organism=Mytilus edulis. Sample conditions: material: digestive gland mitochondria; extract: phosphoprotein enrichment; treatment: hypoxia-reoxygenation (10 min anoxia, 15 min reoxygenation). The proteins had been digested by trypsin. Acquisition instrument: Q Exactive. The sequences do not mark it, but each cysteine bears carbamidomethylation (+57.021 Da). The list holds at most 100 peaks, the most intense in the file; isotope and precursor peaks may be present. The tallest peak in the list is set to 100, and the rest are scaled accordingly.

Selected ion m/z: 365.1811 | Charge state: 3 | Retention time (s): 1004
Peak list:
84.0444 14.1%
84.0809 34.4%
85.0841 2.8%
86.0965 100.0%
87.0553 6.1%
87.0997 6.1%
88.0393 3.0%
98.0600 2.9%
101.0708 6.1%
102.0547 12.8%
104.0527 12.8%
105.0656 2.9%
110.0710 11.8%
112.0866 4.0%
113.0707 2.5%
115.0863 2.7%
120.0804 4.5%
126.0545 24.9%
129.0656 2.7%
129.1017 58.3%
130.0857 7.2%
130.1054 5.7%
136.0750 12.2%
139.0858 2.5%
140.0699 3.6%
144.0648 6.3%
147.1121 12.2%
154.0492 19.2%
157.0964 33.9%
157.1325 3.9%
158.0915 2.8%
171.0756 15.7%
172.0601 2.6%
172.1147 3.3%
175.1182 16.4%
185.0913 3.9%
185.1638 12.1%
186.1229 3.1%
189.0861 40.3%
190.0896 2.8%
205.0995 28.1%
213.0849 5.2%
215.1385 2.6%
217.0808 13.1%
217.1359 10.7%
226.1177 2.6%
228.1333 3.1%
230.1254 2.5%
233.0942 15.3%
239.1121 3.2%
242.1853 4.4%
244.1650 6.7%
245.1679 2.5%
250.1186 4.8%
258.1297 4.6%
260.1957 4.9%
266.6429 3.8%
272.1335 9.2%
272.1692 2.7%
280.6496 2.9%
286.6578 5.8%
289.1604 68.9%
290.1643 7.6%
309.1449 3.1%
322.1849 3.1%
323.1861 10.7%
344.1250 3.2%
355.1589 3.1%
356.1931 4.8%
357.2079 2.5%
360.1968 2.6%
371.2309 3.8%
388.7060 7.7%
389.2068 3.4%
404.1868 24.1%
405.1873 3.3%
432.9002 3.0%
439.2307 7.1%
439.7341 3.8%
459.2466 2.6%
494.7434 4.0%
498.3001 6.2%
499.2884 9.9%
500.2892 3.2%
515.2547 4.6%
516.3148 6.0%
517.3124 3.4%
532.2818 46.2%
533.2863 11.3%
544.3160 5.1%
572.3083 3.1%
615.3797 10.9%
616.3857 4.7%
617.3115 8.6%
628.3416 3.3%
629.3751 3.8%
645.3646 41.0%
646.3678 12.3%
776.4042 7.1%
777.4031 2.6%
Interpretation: SETMIKDNR
Conf.: 99%
Chemical formula: C43H76N14O17S
Explained intensity: 59%
Bonds covered: 7 of 8
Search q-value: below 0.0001
Measured neutral mass: 1092.521 Da
Stretches of unproven order: S1-E2
Peak annotations: 84.04 is imm. E-H2O, 84.08 is imm. K-NH3, 85.08 is imm. K-NH3 isotope, 86.10 is imm. L/I, 87.06 is imm. N, 87.10 is imm. L/I isotope, 88.04 is imm. D, 102.05 is imm. E, 104.05 is imm. M, 112.09 is imm. R-NH3, 158.09 is y1-NH3+, 175.12 is y1+, 189.09 is a2+, 190.09 is a2+ isotope, 205.10 is int(TM-CO), 217.08 is b2+, 233.09 is int(TM), 242.19 is int(IK), 258.13 is y4-NH3++, 266.64 is y4++, 272.13 is y2-NH3+, 289.16 is y2+, 290.16 is y2+ isotope, 323.19 is y5++, 388.71 is y6++, 389.21 is y6++ isotope, 404.19 is y3+, 405.19 is y3+ isotope, 439.23 is y7++, 439.73 is y7++ isotope, 494.74 is y8-H2O++, 515.25 is y4-NH3+, 532.28 is y4+, 533.29 is y4+ isotope, 628.34 is y5-NH3+, 645.36 is y5+, 646.37 is y5+ isotope, 776.40 is y6+, 777.40 is y6+ isotope